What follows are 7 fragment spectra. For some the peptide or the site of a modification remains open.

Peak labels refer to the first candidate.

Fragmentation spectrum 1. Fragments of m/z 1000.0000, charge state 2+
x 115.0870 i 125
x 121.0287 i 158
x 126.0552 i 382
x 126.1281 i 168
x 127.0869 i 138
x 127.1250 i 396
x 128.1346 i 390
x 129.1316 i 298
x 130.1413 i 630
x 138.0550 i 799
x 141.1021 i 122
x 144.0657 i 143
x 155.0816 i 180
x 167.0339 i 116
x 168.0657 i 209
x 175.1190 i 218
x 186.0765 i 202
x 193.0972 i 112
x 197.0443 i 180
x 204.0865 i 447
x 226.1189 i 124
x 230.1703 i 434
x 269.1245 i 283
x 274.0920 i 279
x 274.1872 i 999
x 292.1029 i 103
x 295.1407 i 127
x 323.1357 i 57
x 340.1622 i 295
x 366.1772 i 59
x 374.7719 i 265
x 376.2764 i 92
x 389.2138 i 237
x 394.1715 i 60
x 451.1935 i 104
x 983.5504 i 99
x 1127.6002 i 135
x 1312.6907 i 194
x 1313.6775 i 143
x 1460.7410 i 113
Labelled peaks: 274.1872 y2, 340.1622 b4, 269.1245 internal PGN, 389.2138 y3, 175.1190 y1, 1313.6775 y13, 1127.6002 y11, 226.1189 b3, 141.1021 a2, 1460.7410 y14, 983.5504 y9, 394.1715 b5-NH3, 323.1357 b4-NH3
Candidate peptides:
* APGNAQFGQ[+0.9840]GSGPIVLDDVR | 85%

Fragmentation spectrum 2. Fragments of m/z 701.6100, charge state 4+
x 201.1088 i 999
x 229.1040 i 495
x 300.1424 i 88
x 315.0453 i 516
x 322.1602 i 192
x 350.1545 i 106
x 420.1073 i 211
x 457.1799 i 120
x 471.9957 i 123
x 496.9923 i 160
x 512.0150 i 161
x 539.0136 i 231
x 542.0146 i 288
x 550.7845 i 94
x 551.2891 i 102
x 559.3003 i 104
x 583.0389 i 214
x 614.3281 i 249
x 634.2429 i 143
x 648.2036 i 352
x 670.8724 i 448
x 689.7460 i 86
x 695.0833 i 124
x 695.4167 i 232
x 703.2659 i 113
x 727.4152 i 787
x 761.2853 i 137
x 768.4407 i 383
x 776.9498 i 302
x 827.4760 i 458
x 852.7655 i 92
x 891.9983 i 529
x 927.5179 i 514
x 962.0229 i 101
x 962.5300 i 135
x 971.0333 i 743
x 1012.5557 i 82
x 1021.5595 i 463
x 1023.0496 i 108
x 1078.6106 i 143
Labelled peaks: 727.4152 y12²⁺, 971.0333 y17²⁺, 891.9983 y15²⁺, 927.5179 y16²⁺, 1021.5595 y18²⁺, 827.4760 y14²⁺, 670.8724 y11²⁺, 768.4407 y13-NH3²⁺, 776.9498 y13²⁺, 614.3281 y10²⁺, 962.5300 y17-H2O²⁺ isotope, 962.0229 y17-H2O²⁺, 1012.5557 y18-H2O²⁺
Candidate peptides:
* LAC[+57.0215]SGC[+57.0215]ITSAETVLITQQSHEELKK | 90%

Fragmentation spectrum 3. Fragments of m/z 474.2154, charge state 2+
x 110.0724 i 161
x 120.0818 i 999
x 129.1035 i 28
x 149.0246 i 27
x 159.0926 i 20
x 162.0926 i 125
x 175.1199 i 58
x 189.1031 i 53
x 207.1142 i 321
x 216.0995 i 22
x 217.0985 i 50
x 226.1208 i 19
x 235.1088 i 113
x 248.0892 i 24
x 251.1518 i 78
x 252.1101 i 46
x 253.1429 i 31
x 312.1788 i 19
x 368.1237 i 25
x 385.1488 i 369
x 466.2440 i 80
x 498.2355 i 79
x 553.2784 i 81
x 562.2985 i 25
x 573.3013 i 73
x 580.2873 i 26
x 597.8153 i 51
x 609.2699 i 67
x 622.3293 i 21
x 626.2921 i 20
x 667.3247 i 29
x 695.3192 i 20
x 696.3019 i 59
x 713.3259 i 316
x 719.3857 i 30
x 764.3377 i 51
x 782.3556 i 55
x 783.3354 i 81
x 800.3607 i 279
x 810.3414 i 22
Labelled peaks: 120.0818 imm F, 385.1488 y3, 207.1142 a2, 713.3259 y6, 800.3607 y7, 110.0724 imm H, 235.1088 b2, 783.3354 y7-NH3, 466.2440 internal SQIH, 498.2355 y4, 251.1518 internal IH, 609.2699 y5-NH3, 696.3019 y6-NH3, 217.0985 b2-H2O, 368.1237 y3-NH3, 248.0892 y2, 216.0995 internal SQ, 695.3192 y6-H2O, 626.2921 y5
Candidate peptides:
* FSSQIHN[+0.9840]N | 75%
* FSSQIHNN[+0.9840] | 25%

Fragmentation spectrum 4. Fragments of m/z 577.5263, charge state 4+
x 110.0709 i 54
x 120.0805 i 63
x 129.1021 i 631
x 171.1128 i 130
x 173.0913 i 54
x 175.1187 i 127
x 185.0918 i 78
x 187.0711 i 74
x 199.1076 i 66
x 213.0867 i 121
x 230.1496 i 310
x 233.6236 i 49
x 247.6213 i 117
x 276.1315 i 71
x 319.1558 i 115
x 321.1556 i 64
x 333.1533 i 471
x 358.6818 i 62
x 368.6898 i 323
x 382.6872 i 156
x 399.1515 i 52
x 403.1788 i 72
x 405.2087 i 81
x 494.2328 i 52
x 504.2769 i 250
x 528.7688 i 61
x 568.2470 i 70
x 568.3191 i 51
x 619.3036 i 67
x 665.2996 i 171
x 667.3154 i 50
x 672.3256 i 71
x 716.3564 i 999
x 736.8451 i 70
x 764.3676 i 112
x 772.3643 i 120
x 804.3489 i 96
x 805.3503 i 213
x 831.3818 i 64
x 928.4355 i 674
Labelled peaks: 716.3564 y6, 928.4355 y8, 333.1533 b7²⁺, 230.1496 internal TK, 504.2769 y4, 665.2996 b7, 382.6872 b8²⁺, 171.1128 a2, 175.1187 y1, 213.0867 internal PD, 772.3643 y14²⁺, 247.6213 b5²⁺, 764.3676 b8, 405.2087 y3, 185.0918 internal PD-CO, 187.0711 internal EG, 672.3256 y12²⁺, 276.1315 b6²⁺, 736.8451 y13²⁺, 619.3036 y5, 199.1076 b2, 831.3818 y7, 358.6818 y6²⁺, 528.7688 y9²⁺, 110.0709 imm H, 494.2328 b5
Candidate peptides:
* PTSAHGNVAEGETKPDPDVTER | 99%

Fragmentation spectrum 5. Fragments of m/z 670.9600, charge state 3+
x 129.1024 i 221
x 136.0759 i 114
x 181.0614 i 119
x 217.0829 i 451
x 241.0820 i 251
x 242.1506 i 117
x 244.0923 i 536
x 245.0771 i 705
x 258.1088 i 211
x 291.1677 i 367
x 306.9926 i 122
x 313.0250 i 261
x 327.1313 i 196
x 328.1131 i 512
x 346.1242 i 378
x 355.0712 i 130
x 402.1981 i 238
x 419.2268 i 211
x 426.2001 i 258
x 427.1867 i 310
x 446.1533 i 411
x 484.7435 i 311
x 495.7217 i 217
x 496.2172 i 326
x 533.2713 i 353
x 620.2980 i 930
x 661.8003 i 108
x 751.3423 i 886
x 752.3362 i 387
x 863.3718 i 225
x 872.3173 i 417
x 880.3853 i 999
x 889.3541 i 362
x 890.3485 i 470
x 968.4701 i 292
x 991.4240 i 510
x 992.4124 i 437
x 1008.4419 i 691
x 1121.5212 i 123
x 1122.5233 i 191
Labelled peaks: 880.3853 y8, 620.2980 y6, 751.3423 y7, 245.0771 b2, 1008.4419 y9, 244.0923 internal NE, 328.1131 b3-H2O, 991.4240 y9-NH3, 890.3485 b8, 217.0829 a2, 872.3173 b8-H2O, 446.1533 internal SDNE, 346.1242 b3, 291.1677 y3, 533.2713 y5, 496.2172 y9-NH3²⁺, 427.1867 b4-H2O, 402.1981 y4-NH3, 863.3718 y8-NH3, 129.1024 y1-H2O, 495.7217 y9-H2O²⁺, 419.2268 y4, 258.1088 internal QE, 1121.5212 y10, 242.1506 internal LQ
Candidate peptides:
* DQ[+0.9840]TVSDNELQEMSNQGSK | 60%
* DQTVSDNELQEMSNQGSK picked at isotope +1 | 25%
* DQTVSDN[+0.9840]ELQEMSNQGSK | 15%

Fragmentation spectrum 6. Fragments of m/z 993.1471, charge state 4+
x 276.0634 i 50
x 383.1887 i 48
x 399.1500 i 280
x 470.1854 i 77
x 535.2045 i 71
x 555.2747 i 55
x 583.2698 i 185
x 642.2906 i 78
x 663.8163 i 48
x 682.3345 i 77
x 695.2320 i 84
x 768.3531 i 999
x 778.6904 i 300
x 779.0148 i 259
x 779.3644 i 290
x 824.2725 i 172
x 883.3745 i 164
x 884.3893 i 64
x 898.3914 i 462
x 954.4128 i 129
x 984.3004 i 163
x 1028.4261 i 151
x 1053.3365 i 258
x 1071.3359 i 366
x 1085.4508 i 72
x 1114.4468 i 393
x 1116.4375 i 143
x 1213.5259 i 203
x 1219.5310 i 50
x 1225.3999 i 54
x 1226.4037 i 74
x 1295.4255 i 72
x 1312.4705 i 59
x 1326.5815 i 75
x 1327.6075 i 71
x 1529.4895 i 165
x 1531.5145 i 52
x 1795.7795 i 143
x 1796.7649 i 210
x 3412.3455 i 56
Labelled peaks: 768.3531 y6, 898.3914 y16²⁺, 1114.4468 y9, 399.1500 internal PEGD, 1213.5259 y10, 583.2698 internal PEGDAL, 883.3745 y7, 1795.7795 y16, 954.4128 y8, 642.2906 internal PGLDC[+57.0215]V, 470.1854 internal PEGDA, 1326.5815 y11, 1085.4508 y19²⁺, 276.0634 internal DC[+57.0215], 383.1887 internal PGLD
Candidate peptides:
* [+43.0058]-DGWHC[+57.0215]EC[+57.0215]SPGSC[+57.0215]GPGLDC[+57.0215]VPEGDALVC[+57.0215]ADPC[+57.0215]QAHR | 60%

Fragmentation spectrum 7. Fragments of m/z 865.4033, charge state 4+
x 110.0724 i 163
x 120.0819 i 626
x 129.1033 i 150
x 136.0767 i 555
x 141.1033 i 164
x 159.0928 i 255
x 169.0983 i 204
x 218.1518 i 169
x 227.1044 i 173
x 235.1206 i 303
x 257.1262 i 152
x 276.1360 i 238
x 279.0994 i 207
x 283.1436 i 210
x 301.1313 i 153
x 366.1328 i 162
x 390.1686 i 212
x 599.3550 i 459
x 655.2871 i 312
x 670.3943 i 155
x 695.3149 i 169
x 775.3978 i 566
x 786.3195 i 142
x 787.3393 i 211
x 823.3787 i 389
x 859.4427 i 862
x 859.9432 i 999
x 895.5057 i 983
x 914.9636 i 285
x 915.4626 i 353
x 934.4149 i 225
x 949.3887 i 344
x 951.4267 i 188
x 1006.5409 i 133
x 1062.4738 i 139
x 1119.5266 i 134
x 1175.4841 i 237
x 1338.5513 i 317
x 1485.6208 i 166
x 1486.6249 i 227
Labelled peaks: 859.9432 y16²⁺ isotope, 895.5057 y9, 859.4427 y16²⁺, 120.0819 imm F, 775.3978 y14²⁺, 136.0767 imm Y, 599.3550 y6, 915.4626 y17-NH3²⁺ isotope, 949.3887 b7, 1338.5513 b10, 655.2871 internal PEYHQ, 235.1206 internal PH, 914.9636 y17-NH3²⁺, 159.0928 imm W, 276.1360 internal FQ, 1175.4841 b9, 1486.6249 b11 isotope, 390.1686 internal YPE, 283.1436 internal PAN, 279.0994 b2, 169.0983 internal PA, 227.1044 internal PE, 695.3149 internal PAPEYH, 218.1518 y2, 1485.6208 b11, 141.1033 internal PA-CO, 110.0724 imm H, 366.1328 b3, 670.3943 y7, 301.1313 internal HY, 257.1262 internal QQ, 129.1033 y1-H2O, 786.3195 b6, 1006.5409 y10-NH3
Candidate peptides:
* YDSWPHYPEYFQQPAPEYHQPQAPANVAK | 90%

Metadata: The biological source of the sample is Homo sapiens. Fragmentation used: HCD.